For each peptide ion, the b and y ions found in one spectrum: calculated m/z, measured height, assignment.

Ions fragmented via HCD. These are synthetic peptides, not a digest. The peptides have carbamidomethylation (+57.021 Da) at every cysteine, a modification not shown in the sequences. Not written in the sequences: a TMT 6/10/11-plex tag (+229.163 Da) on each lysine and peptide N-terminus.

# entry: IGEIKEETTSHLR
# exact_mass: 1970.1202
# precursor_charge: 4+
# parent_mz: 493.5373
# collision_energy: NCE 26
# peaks
peak 175.12 / 5 y1
peak 213.13 / 9 y3++
peak 256.65 / 12 y4++
peak 288.20 / 9 y2
peak 307.17 / 15 y5++
peak 343.25 / 2 b1
peak 357.70 / 21 y6++
peak 400.28 / 3 b2
peak 422.22 / 7 y7++
peak 425.26 / 23 y3
peak 443.92 / 2 y9+++
peak 481.61 / 15 y10+++
peak 486.74 / 4 y8++
peak 500.33 / 100 b5++
peak 512.29 / 50 y4
peak 529.32 / 49 b3
peak 543.63 / 1 y12+++
peak 561.98 / 5 b11+++
peak 564.86 / 82 b6++
peak 599.68 / 3 b12+++
peak 613.34 / 48 y5
peak 629.38 / 76 b7++
peak 642.40 / 5 b4
peak 665.37 / 17 y9++
peak 679.90 / 29 b8++
peak 714.39 / 39 y6
peak 721.91 / 6 y10++
peak 730.42 / 10 b9++
peak 773.94 / 10 b10++
peak 814.94 / 2 y12++
peak 843.43 / 10 y7
peak 972.47 / 7 y8

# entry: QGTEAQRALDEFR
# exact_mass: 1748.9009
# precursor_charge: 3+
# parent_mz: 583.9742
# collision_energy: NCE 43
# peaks
peak 120.08 / 75 immonium F
peak 175.12 / 86 y1
peak 226.12 / 9 y3++
peak 322.19 / 100 y2
peak 340.17 / 2 y5++
peak 358.23 / 30 b1
peak 415.25 / 22 b2
peak 451.23 / 49 y3
peak 453.74 / 1 y7++
peak 500.77 / 11 b7++
peak 516.30 / 30 b3
peak 536.29 / 4 b8++
peak 553.29 / 4 y9++
peak 566.26 / 14 y4
peak 592.83 / 3 b9++
peak 645.34 / 62 b4
peak 650.35 / 31 b10++
peak 679.34 / 14 y5
peak 714.87 / 3 b11++
peak 716.38 / 19 b5
peak 750.38 / 26 y6
peak 844.44 / 10 b6

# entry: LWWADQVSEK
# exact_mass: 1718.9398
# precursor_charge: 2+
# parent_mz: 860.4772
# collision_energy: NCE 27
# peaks
peak 343.25 / 100 b1
peak 376.28 / 49 y1
peak 505.32 / 13 y2
peak 529.33 / 62 b2
peak 592.35 / 43 y3
peak 689.35 / 8 y9++
peak 691.42 / 16 y4
peak 715.41 / 35 b3
peak 786.45 / 21 b4
peak 819.48 / 66 y5
peak 901.48 / 59 b5
peak 934.50 / 20 y6
peak 1005.54 / 24 y7
peak 1029.54 / 8 b6
peak 1128.60 / 10 b7
peak 1191.62 / 22 y8
peak 1215.64 / 2 b8
peak 1344.68 / 6 b9
peak 1377.70 / 17 y9

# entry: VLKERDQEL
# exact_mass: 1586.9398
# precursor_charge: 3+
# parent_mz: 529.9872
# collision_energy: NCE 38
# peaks
peak 132.10 / 57 y1
peak 261.14 / 4 y2
peak 329.24 / 50 b1
peak 389.20 / 4 y3
peak 400.29 / 61 b3++
peak 442.32 / 15 b2
peak 464.82 / 89 b4++
peak 542.87 / 13 b5++
peak 573.82 / 28 y7++
peak 600.38 / 100 b6++
peak 630.36 / 52 y8++
peak 664.41 / 7 b7++
peak 728.93 / 7 b8++
peak 789.37 / 9 y6
peak 1259.72 / 7 y8